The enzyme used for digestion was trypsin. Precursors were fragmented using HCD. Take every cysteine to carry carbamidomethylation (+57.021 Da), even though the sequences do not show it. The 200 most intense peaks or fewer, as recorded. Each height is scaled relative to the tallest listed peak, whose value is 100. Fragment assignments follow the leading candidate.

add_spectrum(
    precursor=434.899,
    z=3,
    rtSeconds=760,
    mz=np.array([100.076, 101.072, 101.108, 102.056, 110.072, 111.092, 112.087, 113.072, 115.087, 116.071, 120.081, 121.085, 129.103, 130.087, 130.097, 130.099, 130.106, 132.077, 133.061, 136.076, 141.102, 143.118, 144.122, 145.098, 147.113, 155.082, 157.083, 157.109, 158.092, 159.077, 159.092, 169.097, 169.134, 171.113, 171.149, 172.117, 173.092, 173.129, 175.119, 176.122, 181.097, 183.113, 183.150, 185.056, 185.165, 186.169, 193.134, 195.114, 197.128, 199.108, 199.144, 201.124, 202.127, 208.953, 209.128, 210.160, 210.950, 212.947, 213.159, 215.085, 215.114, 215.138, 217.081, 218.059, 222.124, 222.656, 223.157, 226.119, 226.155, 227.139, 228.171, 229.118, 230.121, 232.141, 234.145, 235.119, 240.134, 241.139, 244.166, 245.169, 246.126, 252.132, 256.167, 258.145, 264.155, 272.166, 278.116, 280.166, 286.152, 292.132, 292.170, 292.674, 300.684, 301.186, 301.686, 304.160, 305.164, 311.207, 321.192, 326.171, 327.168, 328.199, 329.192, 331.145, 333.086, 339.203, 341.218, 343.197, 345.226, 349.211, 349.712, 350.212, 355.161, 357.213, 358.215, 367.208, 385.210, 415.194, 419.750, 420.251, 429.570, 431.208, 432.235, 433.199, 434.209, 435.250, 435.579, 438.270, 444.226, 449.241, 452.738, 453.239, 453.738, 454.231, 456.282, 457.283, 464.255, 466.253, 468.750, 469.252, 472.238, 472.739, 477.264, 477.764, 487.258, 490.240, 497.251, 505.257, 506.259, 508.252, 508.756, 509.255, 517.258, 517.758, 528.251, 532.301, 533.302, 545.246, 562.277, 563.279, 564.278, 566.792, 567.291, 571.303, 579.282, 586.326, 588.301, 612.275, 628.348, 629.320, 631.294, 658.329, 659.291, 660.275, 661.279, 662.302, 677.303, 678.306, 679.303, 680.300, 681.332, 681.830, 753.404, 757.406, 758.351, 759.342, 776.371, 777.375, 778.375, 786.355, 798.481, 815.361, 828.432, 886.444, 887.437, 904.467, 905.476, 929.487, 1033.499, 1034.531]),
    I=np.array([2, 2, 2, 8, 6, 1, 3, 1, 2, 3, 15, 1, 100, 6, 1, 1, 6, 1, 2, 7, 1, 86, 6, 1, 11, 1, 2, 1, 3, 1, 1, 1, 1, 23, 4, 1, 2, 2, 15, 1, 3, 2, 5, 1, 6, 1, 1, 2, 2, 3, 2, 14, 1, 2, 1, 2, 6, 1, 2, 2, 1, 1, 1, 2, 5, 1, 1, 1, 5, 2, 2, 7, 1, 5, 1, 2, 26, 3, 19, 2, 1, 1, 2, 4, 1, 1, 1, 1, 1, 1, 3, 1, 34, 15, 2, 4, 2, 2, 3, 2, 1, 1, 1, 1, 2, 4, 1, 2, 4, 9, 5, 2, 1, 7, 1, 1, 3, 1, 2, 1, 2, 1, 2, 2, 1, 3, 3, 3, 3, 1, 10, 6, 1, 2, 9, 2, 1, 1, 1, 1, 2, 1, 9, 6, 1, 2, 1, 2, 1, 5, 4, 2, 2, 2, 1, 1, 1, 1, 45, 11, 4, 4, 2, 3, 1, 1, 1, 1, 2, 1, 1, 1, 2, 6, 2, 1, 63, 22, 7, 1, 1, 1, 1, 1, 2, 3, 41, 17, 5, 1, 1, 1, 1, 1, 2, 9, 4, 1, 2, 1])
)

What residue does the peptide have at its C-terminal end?
R, arginine.

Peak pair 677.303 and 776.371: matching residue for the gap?
The residue mass of valine (V) is 99.068, which matches the gap of 99.068.

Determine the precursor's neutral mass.
1301.675 Da, where the mass equals 3 times (m/z − 1.00728).

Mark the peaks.
y1+ at 175.119 | y2+ at 232.141 | y3+ at 345.226 | y4+ at 505.257 | y5+ at 562.277 | y6+ at 677.303 | y7+ at 776.371 | y8+ at 904.467 | y8++ at 452.738 | y9++ at 517.258 | y10++ at 566.792 | b2+ at 171.113 | y1-H2O+ at 157.109 | y1-NH3+ at 158.092 | y2-NH3+ at 215.114 | y3-NH3+ at 328.199 | y5-NH3+ at 545.246 | y6-NH3+ at 660.275 | y7-NH3+ at 759.342 | y8-NH3+ at 887.437 | y8-NH3++ at 444.226 | y9-H2O++ at 508.252 | a2+ at 143.118 | internal VV-CO at 171.149 | internal VV at 199.144 | internal VE-CO at 201.124 | internal GC at 218.059 | internal KV at 228.171 | internal VE at 229.118 | internal EK-H2O at 240.134 | internal EK at 258.145 | internal GCL at 331.145 | internal N(deam)GC at 333.086 | internal VEK-H2O at 339.203 | internal KVN(deam) at 343.197 | internal VEK at 357.213 | internal VVEK at 456.282 | internal EKVN(deam) at 472.238 | imm K at 101.108 | imm E at 102.056 | imm R-NH3 at 112.087 | a2+ isotope at 144.122 | b2+ isotope at 172.117 | y1+ isotope at 176.122 | internal VE-CO isotope at 202.127 | internal VE isotope at 230.121 | internal EK-H2O isotope at 241.139 | internal VEK isotope at 358.215 | y8++ isotope at 453.239 | y8++ 2nd isotope at 453.738 | internal VVEK isotope at 457.283 | y4+ isotope at 506.259 | y9-H2O++ isotope at 508.756 | y9-H2O++ 2nd isotope at 509.255 | y9++ isotope at 517.758 | y5+ isotope at 563.279 | y5+ 2nd isotope at 564.278 | y10++ isotope at 567.291 | y6-NH3+ isotope at 661.279 | y6+ isotope at 678.306 | y6+ 2nd isotope at 679.303 | y7+ isotope at 777.375 | y7+ 2nd isotope at 778.375 | y8+ isotope at 905.476

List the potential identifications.
* AVVEKVN(deam)GCLGR | 0.99

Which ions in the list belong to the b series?
b2.

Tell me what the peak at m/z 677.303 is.
The signal at m/z 677.303 corresponds to y6+, namely the last 6 residues (NGCLGR), charge 1+.